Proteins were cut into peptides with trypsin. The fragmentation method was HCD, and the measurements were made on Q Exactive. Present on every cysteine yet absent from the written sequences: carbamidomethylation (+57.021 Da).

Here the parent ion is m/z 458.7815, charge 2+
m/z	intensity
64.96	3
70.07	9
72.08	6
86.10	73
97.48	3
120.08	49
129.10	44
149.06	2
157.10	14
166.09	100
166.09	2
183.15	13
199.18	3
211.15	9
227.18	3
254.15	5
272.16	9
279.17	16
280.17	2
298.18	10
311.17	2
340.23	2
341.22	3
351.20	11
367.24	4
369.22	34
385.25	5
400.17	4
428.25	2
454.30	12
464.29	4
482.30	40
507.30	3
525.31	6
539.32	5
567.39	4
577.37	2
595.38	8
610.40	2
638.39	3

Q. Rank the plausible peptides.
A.
1. GVPISAILF (prob. 0.99)

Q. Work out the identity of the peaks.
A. 70.07 is imm(P); 72.08 is imm(V); 86.10 is imm(L/I); 120.08 is imm(F); 129.10 is a2; 157.10 is b2; 166.09 is y1; 183.15 is internal PI-CO; 199.18 is internal IL-CO; 211.15 is internal PI; 227.18 is internal IL; 254.15 is b3; 272.16 is internal ISA; 279.17 is y2; 280.17 is internal PIS-H2O; 298.18 is internal PIS; 367.24 is b4; 369.22 is internal PISA; 385.25 is internal ISAI; 482.30 is internal PISAI; 507.30 is b6-H2O; 525.31 is b6; 595.38 is internal PISAIL; 610.40 is a7; 638.39 is b7

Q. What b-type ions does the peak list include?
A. b2, b3, b4, b6 and b7.